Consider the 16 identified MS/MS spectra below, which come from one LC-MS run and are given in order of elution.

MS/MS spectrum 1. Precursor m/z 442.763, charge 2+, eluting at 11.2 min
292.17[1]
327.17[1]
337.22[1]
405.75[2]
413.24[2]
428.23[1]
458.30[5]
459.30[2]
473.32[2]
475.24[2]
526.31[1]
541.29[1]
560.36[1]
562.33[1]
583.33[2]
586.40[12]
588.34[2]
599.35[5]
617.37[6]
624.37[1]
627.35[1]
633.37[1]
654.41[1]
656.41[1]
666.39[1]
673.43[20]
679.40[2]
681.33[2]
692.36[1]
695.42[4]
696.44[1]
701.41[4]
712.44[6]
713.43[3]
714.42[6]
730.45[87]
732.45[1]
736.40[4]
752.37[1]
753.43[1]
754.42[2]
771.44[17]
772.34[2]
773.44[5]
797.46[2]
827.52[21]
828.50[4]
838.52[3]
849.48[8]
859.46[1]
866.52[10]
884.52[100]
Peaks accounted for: 458.30 y4; 586.40 y5 +K; 673.43 y6 +S; 337.22 y6(2+); 730.45 y7 +G; 827.52 y8 +P; 583.33 b6; 292.17 b6(2+); 753.43 b8 +LG; 656.41 y6-NH3; 712.44 y7-H2O; 713.43 y7-NH3; 405.75 y8-NH3(2+); 736.40 b8-NH3; 884.52 precursor; 526.31 PGSKR internal; 459.30 y4 13C
First choice: GPGSKRLGI
Est. probability: 99%
Lower-ranked matches: none
PTMs: none
Cleavages seen: 7 of 8
Protein match: Phosphoinositide 3-kinase regulatory subunit 5 (PIK3R5, Q8WYR1)
Protein positions: 710-718

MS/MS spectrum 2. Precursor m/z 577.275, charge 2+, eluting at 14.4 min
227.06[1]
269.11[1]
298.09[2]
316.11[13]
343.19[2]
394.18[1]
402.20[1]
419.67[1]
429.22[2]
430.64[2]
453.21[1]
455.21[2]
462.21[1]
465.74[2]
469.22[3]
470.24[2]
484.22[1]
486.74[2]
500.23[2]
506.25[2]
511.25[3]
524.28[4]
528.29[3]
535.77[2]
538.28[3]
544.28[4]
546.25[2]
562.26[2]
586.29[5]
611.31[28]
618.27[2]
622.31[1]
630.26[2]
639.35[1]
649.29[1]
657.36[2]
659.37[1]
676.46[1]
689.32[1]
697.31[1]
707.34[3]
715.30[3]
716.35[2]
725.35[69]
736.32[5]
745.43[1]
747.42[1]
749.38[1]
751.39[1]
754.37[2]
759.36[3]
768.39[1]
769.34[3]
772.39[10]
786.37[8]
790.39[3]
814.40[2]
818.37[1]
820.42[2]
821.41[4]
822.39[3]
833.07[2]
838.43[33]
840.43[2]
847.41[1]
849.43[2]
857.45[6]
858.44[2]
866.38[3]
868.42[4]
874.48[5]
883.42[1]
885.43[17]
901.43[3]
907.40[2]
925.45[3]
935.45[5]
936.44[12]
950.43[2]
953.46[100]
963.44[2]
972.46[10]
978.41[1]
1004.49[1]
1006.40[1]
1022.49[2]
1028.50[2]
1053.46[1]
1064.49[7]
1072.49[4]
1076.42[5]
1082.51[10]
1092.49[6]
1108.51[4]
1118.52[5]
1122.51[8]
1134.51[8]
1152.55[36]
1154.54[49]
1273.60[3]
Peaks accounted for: 269.11 y2 +SY; 524.28 y4 +RV; 611.31 y5 +S; 725.35 y6 +N; 838.43 y7 +L; 953.46 y8 +D; 1082.51 y9 +E; 316.11 b3 +AED; 630.26 b6 +LNS; 786.37 b7 +R; 885.43 b8 +V; 972.46 b9 +S; 486.74 b9(2+); 707.34 y6-H2O; 820.42 y7-H2O; 821.41 y7-NH3; 935.45 y8-H2O; 936.44 y8-NH3; 1064.49 y9-H2O; 769.34 b7-NH3; 868.42 b8-NH3; 857.45 a8; 858.44 a8 13C
First choice: AEDLNSRVSY
Est. probability: 99%
Lower-ranked matches: none
PTMs: none
Cleavages seen: 9 of 9
Protein match: Transmembrane emp24 domain-containing protein 3 (TMED3, Q9Y3Q3)
Protein positions: 172-181

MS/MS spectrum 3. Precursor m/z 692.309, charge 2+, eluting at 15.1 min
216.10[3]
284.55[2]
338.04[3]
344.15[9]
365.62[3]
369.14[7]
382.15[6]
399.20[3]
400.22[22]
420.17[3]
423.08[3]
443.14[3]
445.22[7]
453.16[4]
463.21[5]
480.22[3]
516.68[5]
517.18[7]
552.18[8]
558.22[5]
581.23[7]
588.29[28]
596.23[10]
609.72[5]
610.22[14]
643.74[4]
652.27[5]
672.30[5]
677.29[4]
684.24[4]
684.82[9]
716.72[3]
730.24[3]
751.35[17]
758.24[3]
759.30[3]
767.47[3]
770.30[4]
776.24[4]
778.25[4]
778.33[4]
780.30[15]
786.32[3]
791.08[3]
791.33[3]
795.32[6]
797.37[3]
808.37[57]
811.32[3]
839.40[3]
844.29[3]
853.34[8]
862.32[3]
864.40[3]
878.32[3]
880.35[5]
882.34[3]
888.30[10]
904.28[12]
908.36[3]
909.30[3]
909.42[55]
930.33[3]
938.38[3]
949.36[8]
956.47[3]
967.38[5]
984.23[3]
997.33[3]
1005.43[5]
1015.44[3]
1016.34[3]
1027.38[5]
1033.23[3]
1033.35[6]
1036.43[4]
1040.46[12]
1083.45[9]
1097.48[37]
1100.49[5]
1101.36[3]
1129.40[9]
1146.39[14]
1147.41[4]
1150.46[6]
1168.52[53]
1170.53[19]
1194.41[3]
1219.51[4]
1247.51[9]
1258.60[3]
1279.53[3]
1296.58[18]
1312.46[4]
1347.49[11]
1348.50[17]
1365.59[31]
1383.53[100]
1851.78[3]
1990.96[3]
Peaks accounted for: 400.22 y3 +PRQ; 588.29 y5 +GM; 751.35 y6 +Y; 808.37 y7 +G; 909.42 y8 +T; 1040.46 y9 +M; 1097.48 y10 +G; 1168.52 y11 +A; 1296.58 y12 +Q; 216.10 b2 +SQ; 344.15 b4 +AG; 853.34 b9; 1279.53 y12-NH3; 558.22 b6-H2O; 1219.51 b12-H2O
First choice: SQAGMTGYGMPRQ
Est. probability: 99%
Lower-ranked matches: none
PTMs: none
Cleavages seen: 10 of 12

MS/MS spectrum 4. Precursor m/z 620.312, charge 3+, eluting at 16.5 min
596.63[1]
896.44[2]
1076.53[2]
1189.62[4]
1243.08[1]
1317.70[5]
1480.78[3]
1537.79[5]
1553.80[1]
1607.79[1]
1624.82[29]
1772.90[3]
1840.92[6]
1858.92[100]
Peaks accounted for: 1076.53 y9; 1189.62 y10 +I; 1317.70 y11 +K; 1480.78 y12 +Y; 1537.79 y13 +G; 1624.82 y14 +S; 896.44 y8-NH3; 1607.79 y14-NH3; 1858.92 precursor
First choice: SFSGYKIYPGHGRRYA
Est. probability: 90%
Lower-ranked matches: none
PTMs: none
Cleavages seen: 6 of 15
Protein match: Large ribosomal subunit protein eL24 (RPL24, P83731)
Protein positions: 7-22

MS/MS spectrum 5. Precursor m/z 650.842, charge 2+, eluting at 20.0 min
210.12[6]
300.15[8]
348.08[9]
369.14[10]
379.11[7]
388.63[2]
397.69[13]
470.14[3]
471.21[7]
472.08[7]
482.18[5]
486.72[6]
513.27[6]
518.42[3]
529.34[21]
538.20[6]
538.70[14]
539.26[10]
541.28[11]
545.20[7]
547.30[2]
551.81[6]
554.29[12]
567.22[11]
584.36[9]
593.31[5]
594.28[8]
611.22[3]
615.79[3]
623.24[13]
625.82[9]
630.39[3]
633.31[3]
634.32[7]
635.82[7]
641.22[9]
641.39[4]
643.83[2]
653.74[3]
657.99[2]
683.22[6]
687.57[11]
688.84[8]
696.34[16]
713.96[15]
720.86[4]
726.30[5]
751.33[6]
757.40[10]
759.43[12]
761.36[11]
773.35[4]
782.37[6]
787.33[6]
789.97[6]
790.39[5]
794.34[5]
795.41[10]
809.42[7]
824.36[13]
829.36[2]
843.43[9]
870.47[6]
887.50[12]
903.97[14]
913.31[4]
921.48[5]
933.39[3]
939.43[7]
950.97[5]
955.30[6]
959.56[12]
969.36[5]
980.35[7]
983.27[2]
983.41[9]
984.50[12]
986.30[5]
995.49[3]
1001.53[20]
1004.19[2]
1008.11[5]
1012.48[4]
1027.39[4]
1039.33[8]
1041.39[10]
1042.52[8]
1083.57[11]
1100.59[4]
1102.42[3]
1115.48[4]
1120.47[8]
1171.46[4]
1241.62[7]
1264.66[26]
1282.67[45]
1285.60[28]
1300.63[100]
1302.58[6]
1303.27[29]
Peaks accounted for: 529.34 y4; 630.39 y5 +T; 759.43 y6 +E; 887.50 y7 +Q; 1001.53 y8 +N; 1100.59 y9 +V; 300.15 b3 +AEV; 870.47 y7-NH3; 984.50 y8-NH3; 1083.57 y9-NH3; 995.49 b9-H2O
First choice: AEVNQETIQRL
Est. probability: 90%
Lower-ranked matches: none
PTMs: none
Cleavages seen: 6 of 10
Protein match: SS18-like protein 2 (SS18L2, Q9UHA2)
Protein positions: 14-24

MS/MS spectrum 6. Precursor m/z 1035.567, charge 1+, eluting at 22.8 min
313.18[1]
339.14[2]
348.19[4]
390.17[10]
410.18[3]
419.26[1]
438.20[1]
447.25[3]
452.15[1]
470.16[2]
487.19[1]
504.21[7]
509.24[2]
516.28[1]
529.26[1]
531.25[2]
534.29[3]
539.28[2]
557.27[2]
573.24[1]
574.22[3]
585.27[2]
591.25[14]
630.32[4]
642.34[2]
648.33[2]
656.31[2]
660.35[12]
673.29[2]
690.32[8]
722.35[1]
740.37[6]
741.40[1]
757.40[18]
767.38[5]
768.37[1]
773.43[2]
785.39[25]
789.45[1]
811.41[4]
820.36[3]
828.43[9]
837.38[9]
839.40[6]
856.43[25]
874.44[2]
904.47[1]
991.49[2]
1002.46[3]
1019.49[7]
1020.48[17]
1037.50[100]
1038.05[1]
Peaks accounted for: 660.35 y6; 773.43 y7 +I; 789.45 b7; 904.47 b8 +D; 642.34 y6-H2O
First choice: VYIPSKTDL
Est. probability: 90%
Lower-ranked matches: none
PTMs: none
Cleavages seen: 4 of 8
Protein match: H/ACA ribonucleoprotein complex subunit 2 (NHP2, Q9NX24)
Protein positions: 106-114

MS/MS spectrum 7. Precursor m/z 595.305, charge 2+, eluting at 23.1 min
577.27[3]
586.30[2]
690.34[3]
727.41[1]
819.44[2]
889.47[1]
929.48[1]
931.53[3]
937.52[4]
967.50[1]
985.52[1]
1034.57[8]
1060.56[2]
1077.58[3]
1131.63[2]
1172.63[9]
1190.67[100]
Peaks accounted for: 577.27 y4; 690.34 y5 +L; 931.53 y7 +LK; 1060.56 y8 +E; 985.52 b8; 967.50 b8-H2O; 586.30 precursor-H2O(2+)
First choice: EELKLKDEW
Est. probability: 90%
Lower-ranked matches: none
PTMs: none
Cleavages seen: 5 of 8
Protein match: Cilia- and flagella-associated protein 298 (CFAP298, P57076)
Protein positions: 71-79

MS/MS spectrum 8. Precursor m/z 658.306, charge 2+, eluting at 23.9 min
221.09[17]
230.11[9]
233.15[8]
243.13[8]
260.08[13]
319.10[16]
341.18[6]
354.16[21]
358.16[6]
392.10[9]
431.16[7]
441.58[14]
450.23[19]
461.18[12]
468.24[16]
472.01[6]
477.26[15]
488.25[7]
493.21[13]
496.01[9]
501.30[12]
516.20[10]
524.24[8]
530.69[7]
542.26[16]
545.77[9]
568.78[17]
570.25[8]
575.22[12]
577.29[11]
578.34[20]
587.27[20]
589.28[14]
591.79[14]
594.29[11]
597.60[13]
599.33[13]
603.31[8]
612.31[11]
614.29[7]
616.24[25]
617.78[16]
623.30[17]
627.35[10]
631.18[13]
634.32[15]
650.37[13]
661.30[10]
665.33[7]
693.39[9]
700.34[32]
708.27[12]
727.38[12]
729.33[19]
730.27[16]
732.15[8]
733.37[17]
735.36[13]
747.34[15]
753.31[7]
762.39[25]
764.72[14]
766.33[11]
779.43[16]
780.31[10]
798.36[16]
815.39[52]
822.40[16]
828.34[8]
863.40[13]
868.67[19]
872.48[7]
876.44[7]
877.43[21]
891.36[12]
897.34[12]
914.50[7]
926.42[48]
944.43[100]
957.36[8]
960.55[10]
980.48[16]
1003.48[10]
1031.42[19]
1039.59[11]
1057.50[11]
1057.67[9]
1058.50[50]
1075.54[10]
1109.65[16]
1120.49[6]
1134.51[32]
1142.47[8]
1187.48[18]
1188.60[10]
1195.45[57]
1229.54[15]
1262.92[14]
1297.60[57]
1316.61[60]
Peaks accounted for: 587.27 y4; 700.34 y5 +L; 815.39 y6 +D; 944.43 y7 +E; 1057.50 y8 +I; 616.24 b5; 729.33 b6 +L; 1134.51 b9 +KYN; 570.25 y4-NH3; 798.36 y6-NH3; 926.42 y7-H2O; 354.16 b3-H2O; 1003.48 b8-NH3; 358.16 IED internal
First choice: EEIEDLKYNY
Est. probability: 99%
Lower-ranked matches: none
PTMs: none
Cleavages seen: 6 of 9
Protein match: Centrosomal protein of 290 kDa (CEP290, O15078)
Protein positions: 2422-2431

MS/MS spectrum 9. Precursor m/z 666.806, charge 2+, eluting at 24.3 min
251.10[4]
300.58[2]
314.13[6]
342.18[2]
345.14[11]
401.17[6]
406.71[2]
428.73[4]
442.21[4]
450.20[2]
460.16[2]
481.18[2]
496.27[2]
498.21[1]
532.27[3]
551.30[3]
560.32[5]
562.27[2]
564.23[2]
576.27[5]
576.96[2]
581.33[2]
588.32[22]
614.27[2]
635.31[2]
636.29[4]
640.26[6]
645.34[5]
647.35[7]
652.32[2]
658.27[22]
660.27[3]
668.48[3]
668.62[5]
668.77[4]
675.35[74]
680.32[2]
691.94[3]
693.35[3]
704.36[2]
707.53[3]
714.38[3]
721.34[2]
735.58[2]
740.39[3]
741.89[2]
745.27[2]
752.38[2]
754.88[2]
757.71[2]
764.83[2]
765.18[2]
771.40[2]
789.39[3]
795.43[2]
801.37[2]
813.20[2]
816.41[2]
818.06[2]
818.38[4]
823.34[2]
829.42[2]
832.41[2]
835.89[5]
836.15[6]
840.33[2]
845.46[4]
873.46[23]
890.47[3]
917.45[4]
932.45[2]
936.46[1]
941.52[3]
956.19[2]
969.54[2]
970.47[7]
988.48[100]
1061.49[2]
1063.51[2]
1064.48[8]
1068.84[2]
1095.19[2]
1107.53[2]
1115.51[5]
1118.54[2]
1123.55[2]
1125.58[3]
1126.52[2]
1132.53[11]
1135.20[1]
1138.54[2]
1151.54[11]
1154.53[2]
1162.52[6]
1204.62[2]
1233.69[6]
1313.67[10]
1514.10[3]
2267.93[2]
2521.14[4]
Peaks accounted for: 345.14 y2 +YY; 460.16 y3 +D; 658.27 y5 +PT; 1162.52 y9; 588.32 b5; 675.35 b6 +S; 873.46 b8 +PT; 988.48 b9 +D; 1151.54 b10 +Y; 576.27 b10(2+); 640.26 y5-H2O; 428.73 b8-NH3(2+); 970.47 b9-H2O; 560.32 a5; 647.35 a6; 845.46 a8; 1123.55 a10; 314.13 PTD internal
First choice: AVRNFSPTDYY
Est. probability: 99%
Lower-ranked matches: none
PTMs: none
Cleavages seen: 6 of 10
Protein match: Histone-lysine N-methyltransferase NSD3 (NSD3, Q9BZ95)
Protein positions: 102-112
Likely co-fragmented peptide: AEAESMYQIKY, charge 2, m/z 666.81; its peaks: 401.17 b4; 714.38 y5; 932.45 y7; 1061.49 y8; 1132.53 y9

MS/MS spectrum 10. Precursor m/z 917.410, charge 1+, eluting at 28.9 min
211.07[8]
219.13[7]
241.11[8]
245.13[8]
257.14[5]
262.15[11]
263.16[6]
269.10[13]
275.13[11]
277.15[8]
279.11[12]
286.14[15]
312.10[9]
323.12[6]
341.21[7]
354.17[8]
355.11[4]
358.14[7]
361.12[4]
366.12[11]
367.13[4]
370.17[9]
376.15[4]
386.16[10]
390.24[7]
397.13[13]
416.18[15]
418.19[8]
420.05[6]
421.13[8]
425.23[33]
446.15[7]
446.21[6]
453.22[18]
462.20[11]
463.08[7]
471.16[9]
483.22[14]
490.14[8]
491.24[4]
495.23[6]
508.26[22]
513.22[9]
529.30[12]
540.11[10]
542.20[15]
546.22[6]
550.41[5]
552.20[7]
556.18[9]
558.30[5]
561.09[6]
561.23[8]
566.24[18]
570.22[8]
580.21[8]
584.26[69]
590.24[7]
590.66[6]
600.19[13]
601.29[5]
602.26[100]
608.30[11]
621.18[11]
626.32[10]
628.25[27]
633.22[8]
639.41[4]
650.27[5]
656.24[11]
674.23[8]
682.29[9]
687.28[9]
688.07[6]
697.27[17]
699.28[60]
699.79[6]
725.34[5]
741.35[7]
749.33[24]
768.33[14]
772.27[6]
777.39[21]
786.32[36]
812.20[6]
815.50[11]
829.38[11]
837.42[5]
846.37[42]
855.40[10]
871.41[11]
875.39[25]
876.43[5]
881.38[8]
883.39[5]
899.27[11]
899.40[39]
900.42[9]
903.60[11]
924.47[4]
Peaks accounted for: 219.13 y2 +SL; 602.26 y5 +HMD; 749.33 y6 +F; 846.37 y7 +P; 453.22 b4; 584.26 b5 +M; 699.28 b6 +D; 786.32 b7 +S; 425.23 a4; 899.40 precursor-H2O; 471.16 HMDS internal; 513.22 PFHM internal; 628.25 PFHMD internal
First choice: APFHMDSL
Est. probability: 99%
Lower-ranked matches: none
PTMs: none
Cleavages seen: 7 of 7
Protein match: E3 ubiquitin-protein ligase TRIM38 (TRIM38, O00635)
Protein positions: 64-71

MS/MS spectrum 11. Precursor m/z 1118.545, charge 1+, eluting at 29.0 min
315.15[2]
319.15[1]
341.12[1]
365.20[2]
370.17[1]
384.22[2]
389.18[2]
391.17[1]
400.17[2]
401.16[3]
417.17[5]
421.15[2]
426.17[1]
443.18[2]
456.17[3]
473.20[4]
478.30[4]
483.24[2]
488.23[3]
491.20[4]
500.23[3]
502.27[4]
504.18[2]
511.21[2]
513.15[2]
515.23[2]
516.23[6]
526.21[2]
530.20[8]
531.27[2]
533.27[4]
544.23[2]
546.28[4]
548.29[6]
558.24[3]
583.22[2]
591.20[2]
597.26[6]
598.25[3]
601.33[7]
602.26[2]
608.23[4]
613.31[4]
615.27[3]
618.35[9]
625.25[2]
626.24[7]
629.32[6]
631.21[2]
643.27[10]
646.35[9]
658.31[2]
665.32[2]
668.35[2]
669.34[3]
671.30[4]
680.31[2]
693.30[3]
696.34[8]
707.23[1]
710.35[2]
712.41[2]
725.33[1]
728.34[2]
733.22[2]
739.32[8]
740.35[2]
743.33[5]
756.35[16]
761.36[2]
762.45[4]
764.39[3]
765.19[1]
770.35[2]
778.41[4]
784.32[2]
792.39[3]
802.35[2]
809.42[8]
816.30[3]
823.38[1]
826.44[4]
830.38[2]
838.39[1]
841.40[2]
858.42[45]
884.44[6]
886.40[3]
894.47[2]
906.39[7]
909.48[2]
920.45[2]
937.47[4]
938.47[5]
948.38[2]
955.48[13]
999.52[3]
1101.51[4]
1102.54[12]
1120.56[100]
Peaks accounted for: 473.20 y3 +YQY; 743.33 y6 +NGV; 906.39 y7 +Y; 646.35 b6; 809.42 b7 +Y; 937.47 b8 +Q; 629.32 b6-NH3; 792.39 b7-NH3; 920.45 b8-NH3; 618.35 a6; 909.48 a8; 1101.51 precursor-NH3
First choice: LVYNGVYQY
Est. probability: 90%
Lower-ranked matches: none
PTMs: none
Cleavages seen: 5 of 8

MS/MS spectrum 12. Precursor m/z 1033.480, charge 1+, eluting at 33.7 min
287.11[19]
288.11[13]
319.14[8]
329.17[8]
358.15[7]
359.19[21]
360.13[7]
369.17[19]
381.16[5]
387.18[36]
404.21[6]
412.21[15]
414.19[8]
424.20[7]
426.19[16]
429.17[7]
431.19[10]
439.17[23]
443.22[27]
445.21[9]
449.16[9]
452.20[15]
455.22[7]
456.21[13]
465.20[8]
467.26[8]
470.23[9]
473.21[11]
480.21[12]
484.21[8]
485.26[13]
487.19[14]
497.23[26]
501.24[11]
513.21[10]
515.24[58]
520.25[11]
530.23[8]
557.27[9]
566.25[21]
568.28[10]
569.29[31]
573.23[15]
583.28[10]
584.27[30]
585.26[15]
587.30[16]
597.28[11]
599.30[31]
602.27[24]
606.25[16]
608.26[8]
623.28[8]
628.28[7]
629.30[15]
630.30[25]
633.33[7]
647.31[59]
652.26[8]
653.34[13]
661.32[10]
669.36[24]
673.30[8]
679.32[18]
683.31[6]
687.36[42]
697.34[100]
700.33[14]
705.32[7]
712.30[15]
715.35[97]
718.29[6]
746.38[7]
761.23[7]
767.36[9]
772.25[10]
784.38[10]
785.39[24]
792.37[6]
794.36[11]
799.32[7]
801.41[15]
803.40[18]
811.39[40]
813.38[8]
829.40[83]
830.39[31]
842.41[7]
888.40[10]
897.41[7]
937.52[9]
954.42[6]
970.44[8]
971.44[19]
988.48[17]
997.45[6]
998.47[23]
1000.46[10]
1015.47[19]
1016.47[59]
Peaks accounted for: 319.14 y2 +NW; 647.31 y5 +QSL; 746.38 y6 +V; 803.40 y7 +G; 288.11 b3 +TEG; 387.18 b4 +V; 515.24 b5 +Q; 602.27 b6 +S; 715.35 b7 +L; 829.40 b8 +N; 501.24 y4-H2O; 629.30 y5-H2O; 785.39 y7-H2O; 369.17 b4-H2O; 497.23 b5-H2O; 584.27 b6-H2O; 697.34 b7-H2O; 811.39 b8-H2O; 359.19 a4; 687.36 a7; 801.41 a8; 1015.47 precursor-H2O; 1016.47 precursor-NH3; 414.19 EGVQ internal; 443.22 QSLN internal
First choice: TEGVQSLNW
Est. probability: 99%
Lower-ranked matches: none
PTMs: none
Cleavages seen: 7 of 8
Protein match: FACT complex subunit SPT16 (SUPT16H, Q9Y5B9)
Protein positions: 894-902

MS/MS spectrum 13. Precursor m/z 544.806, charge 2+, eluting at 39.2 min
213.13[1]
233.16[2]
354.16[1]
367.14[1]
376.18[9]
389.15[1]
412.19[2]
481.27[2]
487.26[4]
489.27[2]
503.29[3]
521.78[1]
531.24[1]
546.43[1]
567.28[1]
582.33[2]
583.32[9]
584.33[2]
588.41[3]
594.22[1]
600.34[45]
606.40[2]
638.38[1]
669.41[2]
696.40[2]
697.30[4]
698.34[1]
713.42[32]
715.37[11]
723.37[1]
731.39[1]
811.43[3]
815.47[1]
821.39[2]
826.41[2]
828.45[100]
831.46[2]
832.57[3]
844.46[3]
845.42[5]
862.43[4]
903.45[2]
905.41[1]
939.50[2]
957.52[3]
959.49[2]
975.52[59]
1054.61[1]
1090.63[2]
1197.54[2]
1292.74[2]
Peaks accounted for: 503.29 y4; 600.34 y5 +P; 713.42 y6 +L; 828.45 y7 +D; 975.52 y8 +F; 376.18 b3 +IFD; 489.27 b4 +L; 957.52 b8; 582.33 y5-H2O; 583.32 y5-NH3; 696.40 y6-NH3; 811.43 y7-NH3; 939.50 b8-H2O; 233.16 a2; 584.33 y5-NH3 13C
First choice: IFDLPRTNI
Est. probability: 99%
Lower-ranked matches: none
PTMs: none
Cleavages seen: 6 of 8
Protein match: Thiopurine S-methyltransferase (TPMT, P51580)
Protein positions: 135-143

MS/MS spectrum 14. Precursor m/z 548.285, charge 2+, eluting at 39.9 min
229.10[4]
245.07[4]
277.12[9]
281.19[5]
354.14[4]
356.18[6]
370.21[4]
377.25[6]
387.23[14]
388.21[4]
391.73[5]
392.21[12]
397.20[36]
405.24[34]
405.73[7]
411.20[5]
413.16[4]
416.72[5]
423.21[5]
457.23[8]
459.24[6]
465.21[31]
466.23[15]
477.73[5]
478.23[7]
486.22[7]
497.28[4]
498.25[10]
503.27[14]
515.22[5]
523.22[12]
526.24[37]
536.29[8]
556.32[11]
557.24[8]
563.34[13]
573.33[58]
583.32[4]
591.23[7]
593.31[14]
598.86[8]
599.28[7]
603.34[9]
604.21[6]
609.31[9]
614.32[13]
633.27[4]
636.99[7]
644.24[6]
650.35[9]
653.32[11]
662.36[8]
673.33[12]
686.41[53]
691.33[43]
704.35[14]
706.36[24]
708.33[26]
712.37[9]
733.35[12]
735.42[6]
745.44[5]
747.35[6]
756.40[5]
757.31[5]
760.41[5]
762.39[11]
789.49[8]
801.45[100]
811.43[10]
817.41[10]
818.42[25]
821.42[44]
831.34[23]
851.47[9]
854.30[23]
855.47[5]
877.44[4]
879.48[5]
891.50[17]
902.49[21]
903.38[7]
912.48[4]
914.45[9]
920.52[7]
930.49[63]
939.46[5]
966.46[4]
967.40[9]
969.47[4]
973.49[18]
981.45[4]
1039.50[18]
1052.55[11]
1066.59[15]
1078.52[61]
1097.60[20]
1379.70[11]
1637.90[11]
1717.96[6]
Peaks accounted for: 523.22 y4; 691.33 y6 +PA; 405.24 b3 +KYL; 573.33 b5 +PA; 686.41 b6 +L; 801.45 b7 +D; 930.49 b8 +E; 277.12 y2-H2O; 673.33 y6-H2O; 387.23 b3-H2O; 388.21 b3-NH3; 556.32 b5-NH3; 392.21 b7-H2O(2+); 912.48 b8-H2O; 457.23 b8-NH3(2+); 377.25 a3; 902.49 a8; 397.20 PALD internal; 526.24 PALDE internal
First choice: KYLPALDEF
Est. probability: 99%
Lower-ranked matches: none
PTMs: none
Cleavages seen: 5 of 8
Protein match: Gem-associated protein 4 (GEMIN4, P57678)
Protein positions: 188-196

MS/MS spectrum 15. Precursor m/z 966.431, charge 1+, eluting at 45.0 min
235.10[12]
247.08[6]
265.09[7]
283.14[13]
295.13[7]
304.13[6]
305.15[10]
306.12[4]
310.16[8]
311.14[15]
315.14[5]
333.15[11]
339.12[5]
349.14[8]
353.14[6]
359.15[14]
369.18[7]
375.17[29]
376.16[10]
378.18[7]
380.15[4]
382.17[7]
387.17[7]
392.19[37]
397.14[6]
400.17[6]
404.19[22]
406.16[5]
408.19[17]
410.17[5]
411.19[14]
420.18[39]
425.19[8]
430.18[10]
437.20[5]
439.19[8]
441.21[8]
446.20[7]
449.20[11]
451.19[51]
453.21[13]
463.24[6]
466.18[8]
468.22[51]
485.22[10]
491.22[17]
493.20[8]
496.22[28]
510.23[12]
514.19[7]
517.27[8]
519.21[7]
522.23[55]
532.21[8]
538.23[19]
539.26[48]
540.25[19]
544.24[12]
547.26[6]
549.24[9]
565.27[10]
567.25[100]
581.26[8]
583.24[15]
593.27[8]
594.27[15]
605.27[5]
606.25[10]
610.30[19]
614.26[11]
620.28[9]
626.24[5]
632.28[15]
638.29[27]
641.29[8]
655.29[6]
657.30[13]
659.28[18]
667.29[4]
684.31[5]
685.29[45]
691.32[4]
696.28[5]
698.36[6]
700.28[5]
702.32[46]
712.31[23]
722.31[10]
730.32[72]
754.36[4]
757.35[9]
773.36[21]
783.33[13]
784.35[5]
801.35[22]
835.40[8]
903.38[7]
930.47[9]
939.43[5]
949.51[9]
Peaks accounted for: 400.17 y3 +YAF; 547.26 y4 +F; 235.10 b2 +AY; 349.14 b4 +GG; 420.18 b5 +A; 567.25 b6 +F; 730.32 b7 +Y; 801.35 b8 +A; 382.17 y3-H2O; 549.24 b6-H2O; 712.31 b7-H2O; 783.33 b8-H2O; 392.19 a5; 539.26 a6; 702.32 a7; 773.36 a8; 333.15 GGAF internal; 439.19 GAFY internal; 453.21 AFYA internal; 540.25 a6 13C
First choice: AYGGAFYAF
Est. probability: 99%
Lower-ranked matches: none
PTMs: none
Cleavages seen: 6 of 8
Protein match: Trans-3-hydroxy-L-proline dehydratase (L3HYPDH, Q96EM0)
Protein positions: 186-194

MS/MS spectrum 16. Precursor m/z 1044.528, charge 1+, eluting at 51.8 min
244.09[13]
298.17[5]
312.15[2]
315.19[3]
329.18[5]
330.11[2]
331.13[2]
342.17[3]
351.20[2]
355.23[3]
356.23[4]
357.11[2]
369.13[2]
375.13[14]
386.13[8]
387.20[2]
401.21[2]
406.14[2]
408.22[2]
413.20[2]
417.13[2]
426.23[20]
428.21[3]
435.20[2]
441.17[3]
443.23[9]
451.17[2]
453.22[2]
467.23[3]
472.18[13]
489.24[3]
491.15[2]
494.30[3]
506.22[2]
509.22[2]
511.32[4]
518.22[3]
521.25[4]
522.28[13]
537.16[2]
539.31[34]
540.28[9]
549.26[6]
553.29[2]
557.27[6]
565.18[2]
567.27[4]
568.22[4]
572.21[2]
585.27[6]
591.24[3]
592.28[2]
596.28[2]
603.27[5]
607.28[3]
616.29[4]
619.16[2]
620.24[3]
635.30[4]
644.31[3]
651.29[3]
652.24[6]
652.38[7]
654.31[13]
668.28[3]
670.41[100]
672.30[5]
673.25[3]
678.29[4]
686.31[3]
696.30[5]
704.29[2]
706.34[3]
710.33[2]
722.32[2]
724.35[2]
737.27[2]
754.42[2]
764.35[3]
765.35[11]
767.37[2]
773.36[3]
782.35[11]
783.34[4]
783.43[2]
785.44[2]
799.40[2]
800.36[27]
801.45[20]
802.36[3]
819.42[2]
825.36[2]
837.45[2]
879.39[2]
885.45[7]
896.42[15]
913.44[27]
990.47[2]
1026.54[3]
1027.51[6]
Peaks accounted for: 670.41 y6; 801.45 y7 +M; 244.09 b2 +NE; 375.13 b3 +M; 472.18 b4 +P; 585.27 b5 +I; 672.30 b6 +S; 800.36 b7 +Q; 913.44 b8 +L; 355.23 y3-H2O; 783.43 y7-H2O; 782.35 b7-H2O; 783.34 b7-NH3; 896.42 b8-NH3; 557.27 a5; 644.31 a6; 885.45 a8; 1027.51 precursor-NH3; 298.17 PIS internal; 329.18 ISQ internal; 426.23 PISQ internal; 539.31 PISQL internal
First choice: NEMPISQLL
Est. probability: 99%
Lower-ranked matches: none
PTMs: none
Cleavages seen: 7 of 8
Protein match: T-cell immunoglobulin and mucin domain-containing protein 4 (TIMD4, Q96H15)
Protein positions: 308-316

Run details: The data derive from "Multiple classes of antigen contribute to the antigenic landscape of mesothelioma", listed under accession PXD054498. The material is from Homo sapiens. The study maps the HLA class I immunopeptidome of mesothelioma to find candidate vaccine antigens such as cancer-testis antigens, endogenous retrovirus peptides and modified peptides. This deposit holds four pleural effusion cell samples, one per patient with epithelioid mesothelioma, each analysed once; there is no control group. Recorded for this sample: material: pleural effusion cells; clinical group: epithelioid malignant pleural mesothelioma; extract: HLA class I peptides (W6/32 immunoprecipitation). The peptides under study were measured in the absence of a protease digestion step. Acquired on Bruker Daltonics timsTOF series.